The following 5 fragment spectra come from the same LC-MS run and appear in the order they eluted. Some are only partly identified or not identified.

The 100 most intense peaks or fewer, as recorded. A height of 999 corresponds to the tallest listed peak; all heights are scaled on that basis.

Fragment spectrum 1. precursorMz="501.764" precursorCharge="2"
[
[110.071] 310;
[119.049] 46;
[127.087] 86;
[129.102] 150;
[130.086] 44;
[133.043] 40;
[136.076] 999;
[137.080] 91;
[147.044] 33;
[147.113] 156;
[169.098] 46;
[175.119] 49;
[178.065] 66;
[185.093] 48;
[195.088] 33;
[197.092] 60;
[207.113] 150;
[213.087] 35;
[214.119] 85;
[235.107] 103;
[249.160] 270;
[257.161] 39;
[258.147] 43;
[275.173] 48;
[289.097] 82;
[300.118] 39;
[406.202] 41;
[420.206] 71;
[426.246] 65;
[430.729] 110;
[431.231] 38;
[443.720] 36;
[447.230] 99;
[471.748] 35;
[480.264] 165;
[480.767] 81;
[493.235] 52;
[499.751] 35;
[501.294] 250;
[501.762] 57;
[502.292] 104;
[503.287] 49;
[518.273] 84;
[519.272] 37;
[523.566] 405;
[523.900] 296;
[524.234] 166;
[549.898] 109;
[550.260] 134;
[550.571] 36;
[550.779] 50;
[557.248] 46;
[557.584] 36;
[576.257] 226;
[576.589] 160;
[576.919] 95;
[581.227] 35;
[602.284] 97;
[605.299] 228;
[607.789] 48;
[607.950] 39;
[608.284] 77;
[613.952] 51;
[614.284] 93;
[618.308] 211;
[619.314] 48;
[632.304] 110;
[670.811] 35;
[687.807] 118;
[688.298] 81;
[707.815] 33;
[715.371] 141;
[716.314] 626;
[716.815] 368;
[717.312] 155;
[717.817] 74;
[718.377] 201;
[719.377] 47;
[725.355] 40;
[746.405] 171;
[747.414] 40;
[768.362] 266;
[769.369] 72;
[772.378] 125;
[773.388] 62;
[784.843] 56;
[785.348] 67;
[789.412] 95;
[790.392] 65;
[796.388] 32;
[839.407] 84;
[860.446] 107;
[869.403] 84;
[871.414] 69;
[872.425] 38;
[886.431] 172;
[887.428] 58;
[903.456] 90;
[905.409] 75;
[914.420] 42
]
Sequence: VNK[+43.0058]DDIQK 40%
Identified fragments: {"147.113": "y1+ +K", "275.173": "y2+ +Q", "618.308": "y5+ +DDI", "789.412": "y6+ +K[+43.0058]", "903.456": "y7+ +N", "214.119": "b2+ +VN", "129.102": "y1-H2O+", "130.086": "y1-NH3+", "257.161": "y2-H2O+", "258.147": "y2-NH3+", "772.378": "y6-NH3+", "886.431": "y7-NH3+", "443.720": "y7-NH3++", "197.092": "b2-NH3+", "420.206": "b7-NH3++", "501.762": "p++", "619.314": "y5+ iso1", "773.388": "y6-NH3+ iso1", "887.428": "y7-NH3+ iso1"}

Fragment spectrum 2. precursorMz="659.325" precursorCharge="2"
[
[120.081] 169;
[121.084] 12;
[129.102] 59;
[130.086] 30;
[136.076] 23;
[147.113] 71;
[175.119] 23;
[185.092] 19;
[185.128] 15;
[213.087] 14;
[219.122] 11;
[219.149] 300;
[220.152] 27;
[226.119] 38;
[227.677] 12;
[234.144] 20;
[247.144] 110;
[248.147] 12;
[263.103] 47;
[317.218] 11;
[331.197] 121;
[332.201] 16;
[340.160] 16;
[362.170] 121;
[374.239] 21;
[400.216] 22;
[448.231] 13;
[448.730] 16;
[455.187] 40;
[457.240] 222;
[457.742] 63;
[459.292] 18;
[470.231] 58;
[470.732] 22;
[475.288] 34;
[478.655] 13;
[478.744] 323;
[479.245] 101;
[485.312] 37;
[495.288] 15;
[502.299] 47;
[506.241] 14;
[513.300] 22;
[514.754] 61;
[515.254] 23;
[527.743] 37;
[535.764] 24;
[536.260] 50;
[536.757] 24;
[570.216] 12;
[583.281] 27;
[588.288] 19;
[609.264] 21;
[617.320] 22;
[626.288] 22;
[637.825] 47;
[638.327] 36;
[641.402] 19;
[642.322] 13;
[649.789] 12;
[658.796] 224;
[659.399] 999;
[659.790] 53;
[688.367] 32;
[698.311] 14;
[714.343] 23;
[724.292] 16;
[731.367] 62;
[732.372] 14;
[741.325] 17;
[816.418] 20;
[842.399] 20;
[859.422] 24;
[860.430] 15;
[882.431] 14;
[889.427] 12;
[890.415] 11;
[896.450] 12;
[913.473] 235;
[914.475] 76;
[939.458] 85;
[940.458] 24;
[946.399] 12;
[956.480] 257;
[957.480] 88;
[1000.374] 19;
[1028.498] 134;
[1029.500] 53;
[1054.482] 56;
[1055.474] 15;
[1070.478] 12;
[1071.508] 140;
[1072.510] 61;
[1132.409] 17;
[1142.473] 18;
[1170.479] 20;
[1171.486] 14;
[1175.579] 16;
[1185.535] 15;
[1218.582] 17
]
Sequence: VFDPQNDK[+43.0058]PSK 90%
Calculated monoisotopic mass: 1316.6361 Da | Explained intensity: 49%
Identified fragments: {"147.113": "y1+ +K", "234.144": "y2+ +S", "331.197": "y3+ +P", "502.299": "y4+ +K[+43.0058]", "617.320": "y5+ +D", "731.367": "y6+ +N", "859.422": "y7+ +Q", "956.480": "y8+ +P", "478.744": "y8++", "1071.508": "y9+ +D", "536.260": "y9++", "1218.582": "y10+ +F", "247.144": "b2+ +VF", "362.170": "b3+ +D", "129.102": "y1-H2O+", "130.086": "y1-NH3+", "714.343": "y6-NH3+", "842.399": "y7-NH3+", "939.458": "y8-NH3+", "470.231": "y8-NH3++", "1054.482": "y9-NH3+", "527.743": "y9-NH3++", "219.149": "a2+", "185.092": "internal-PS", "213.087": "internal-DP", "226.119": "internal-PQ", "263.103": "internal-FD", "340.160": "internal-PQN", "455.187": "internal-DPQN", "626.288": "internal-PQNDK[+43.0058]", "120.081": "imm. F", "121.084": "imm. F iso1", "220.152": "a2+ iso1", "248.147": "b2+ iso1", "332.201": "y3+ iso1", "470.732": "y8-NH3++ iso1", "479.245": "y8++ iso1", "536.757": "y9++ iso1", "732.372": "y6+ iso1", "860.430": "y7+ iso1", "940.458": "y8-NH3+ iso1", "957.480": "y8+ iso1", "1072.510": "y9+ iso1"}

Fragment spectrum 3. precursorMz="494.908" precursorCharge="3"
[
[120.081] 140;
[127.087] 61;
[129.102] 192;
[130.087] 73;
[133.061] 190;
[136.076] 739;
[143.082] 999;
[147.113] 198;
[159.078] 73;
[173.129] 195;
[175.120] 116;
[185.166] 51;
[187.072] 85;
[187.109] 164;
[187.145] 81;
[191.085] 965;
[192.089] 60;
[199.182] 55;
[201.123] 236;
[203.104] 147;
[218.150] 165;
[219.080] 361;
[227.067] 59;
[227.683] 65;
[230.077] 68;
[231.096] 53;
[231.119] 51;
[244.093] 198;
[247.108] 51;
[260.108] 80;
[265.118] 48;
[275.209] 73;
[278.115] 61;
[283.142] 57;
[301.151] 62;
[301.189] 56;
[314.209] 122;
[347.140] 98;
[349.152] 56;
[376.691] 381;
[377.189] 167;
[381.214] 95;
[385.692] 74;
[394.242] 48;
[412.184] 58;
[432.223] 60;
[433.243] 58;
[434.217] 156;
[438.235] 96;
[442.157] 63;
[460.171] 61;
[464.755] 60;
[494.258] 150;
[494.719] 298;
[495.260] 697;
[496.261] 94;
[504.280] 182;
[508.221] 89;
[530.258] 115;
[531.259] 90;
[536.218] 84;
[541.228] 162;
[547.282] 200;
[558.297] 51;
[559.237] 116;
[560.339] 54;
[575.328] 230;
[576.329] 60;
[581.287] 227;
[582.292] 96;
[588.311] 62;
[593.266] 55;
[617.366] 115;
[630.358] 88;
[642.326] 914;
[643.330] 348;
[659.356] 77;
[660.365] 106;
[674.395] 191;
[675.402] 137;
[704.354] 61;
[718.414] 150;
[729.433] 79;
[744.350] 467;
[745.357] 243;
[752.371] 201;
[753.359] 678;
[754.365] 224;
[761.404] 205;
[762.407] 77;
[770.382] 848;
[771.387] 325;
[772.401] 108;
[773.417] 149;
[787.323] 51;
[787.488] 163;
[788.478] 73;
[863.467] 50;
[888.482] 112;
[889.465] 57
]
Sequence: TEGDGVYTLNDK[+43.0058]K 75%
Identified fragments: {"147.113": "y1+ +K", "433.243": "y3+ +DK[+43.0058]", "547.282": "y4+ +N", "660.365": "y5+ +L", "761.404": "y6+ +T", "381.214": "y6++", "231.096": "b2+ +TE", "460.171": "b5+ +GDG", "559.237": "b6+ +V", "129.102": "y1-H2O+", "130.087": "y1-NH3+", "301.189": "y2-NH3+", "530.258": "y4-NH3+", "442.157": "b5-H2O+", "541.228": "b6-H2O+", "203.104": "a2+", "136.076": "imm. Y", "762.407": "y6+ iso1"}

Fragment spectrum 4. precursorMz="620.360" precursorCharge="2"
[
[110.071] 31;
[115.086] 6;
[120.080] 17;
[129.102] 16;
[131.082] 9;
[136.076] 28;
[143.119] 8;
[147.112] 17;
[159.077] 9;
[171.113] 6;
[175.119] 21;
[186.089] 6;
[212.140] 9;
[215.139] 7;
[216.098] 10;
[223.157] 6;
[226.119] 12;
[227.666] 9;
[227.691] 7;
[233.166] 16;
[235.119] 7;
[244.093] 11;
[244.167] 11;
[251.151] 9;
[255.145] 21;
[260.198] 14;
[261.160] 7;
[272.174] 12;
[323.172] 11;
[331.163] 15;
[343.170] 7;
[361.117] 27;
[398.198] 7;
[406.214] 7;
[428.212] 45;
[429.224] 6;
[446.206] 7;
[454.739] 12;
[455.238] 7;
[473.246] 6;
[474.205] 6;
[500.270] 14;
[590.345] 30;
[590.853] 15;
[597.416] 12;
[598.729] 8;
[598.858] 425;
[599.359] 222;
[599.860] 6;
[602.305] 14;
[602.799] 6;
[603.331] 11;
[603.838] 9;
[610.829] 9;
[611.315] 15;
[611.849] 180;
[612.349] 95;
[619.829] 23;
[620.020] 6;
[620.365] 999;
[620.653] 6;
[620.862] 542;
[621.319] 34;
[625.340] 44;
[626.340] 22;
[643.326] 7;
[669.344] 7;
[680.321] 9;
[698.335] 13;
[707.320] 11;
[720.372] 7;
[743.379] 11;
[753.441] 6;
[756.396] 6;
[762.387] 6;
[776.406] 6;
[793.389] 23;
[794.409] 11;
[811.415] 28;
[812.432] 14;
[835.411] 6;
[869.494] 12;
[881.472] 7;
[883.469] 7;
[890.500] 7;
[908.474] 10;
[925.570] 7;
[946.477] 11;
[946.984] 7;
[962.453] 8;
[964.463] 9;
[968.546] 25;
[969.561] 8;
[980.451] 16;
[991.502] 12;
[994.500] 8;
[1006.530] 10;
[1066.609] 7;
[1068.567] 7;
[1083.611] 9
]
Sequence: RGEK[+43.0058]ELLVPR 60%
Identified fragments: {"175.119": "y1+ +R", "272.174": "y2+ +P", "597.416": "y5+ +LLV", "1083.611": "y9+", "343.170": "b3+ +RGE", "643.326": "b5+ +K[+43.0058]E", "756.396": "b6+ +L", "869.494": "b7+ +L", "968.546": "b8+ +V", "255.145": "y2-NH3+", "1066.609": "y9-NH3+", "611.849": "p-NH3++", "620.365": "p++", "612.349": "p-NH3++ iso1", "620.862": "p++ iso1"}

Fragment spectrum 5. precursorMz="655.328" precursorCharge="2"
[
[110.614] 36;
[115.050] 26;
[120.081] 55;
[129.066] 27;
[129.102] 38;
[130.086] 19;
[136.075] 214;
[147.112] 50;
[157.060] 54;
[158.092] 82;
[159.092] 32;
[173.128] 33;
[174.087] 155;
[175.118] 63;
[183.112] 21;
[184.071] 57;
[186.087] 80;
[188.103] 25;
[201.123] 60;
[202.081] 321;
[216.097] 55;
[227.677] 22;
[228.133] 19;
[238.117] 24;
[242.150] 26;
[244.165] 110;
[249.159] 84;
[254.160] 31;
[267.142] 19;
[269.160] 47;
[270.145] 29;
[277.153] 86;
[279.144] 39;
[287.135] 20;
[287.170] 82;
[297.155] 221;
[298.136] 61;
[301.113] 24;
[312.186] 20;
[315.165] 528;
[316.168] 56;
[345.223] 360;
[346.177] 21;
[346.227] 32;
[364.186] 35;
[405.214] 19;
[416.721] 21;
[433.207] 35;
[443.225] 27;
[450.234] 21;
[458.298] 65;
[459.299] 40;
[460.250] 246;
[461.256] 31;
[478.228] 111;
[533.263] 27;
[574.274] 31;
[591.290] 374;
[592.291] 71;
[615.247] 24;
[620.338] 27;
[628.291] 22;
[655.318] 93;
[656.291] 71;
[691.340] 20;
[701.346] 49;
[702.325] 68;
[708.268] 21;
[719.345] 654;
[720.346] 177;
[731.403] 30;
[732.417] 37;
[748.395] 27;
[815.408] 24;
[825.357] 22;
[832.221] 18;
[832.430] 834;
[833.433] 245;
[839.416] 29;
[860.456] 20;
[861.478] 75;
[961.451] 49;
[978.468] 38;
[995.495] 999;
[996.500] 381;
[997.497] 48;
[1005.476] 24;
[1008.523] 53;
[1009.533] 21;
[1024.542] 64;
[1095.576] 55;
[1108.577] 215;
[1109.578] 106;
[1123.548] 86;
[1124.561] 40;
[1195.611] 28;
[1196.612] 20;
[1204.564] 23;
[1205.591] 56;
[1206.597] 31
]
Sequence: NSLYLQM[+15.9949]N[-17.0265]SLK 70%
Identified fragments: {"147.112": "y1+ +K", "591.290": "y5+", "719.345": "y6+ +Q", "832.430": "y7+ +L", "416.721": "y7++", "995.495": "y8+ +Y", "1108.577": "y9+ +L", "1195.611": "y10+ +S", "202.081": "b2+ +NS", "315.165": "b3+ +L", "478.228": "b4+ +Y", "129.102": "y1-H2O+", "130.086": "y1-NH3+", "287.135": "y5-H2O++", "701.346": "y6-H2O+", "702.325": "y6-NH3+", "815.408": "y7-NH3+", "978.468": "y8-NH3+", "184.071": "b2-H2O+", "297.155": "b3-H2O+", "298.136": "b3-NH3+", "174.087": "a2+", "287.170": "a3+", "450.234": "a4+", "173.128": "internal-SL-CO", "183.112": "internal-SL-H2O", "201.123": "internal-SL", "242.150": "internal-LQ", "405.214": "internal-YLQ", "136.075": "imm. Y", "316.168": "b3+ iso1", "592.291": "y5+ iso1", "720.346": "y6+ iso1", "833.433": "y7+ iso1", "996.500": "y8+ iso1", "997.497": "y8+ iso2", "1109.578": "y9+ iso1", "1196.612": "y10+ iso1"}

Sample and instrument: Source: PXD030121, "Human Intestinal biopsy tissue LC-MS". Species of origin: Homo sapiens. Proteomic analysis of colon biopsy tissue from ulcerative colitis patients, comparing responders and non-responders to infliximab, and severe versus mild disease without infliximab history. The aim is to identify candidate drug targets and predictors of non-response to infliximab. Sample details: material: colon biopsy tissue; clinical group: severe ulcerative colitis; treatment: none (no infliximab history). Digestion protease: trypsin. Fragmentation by HCD; spectra measured on Orbitrap Exploris 480.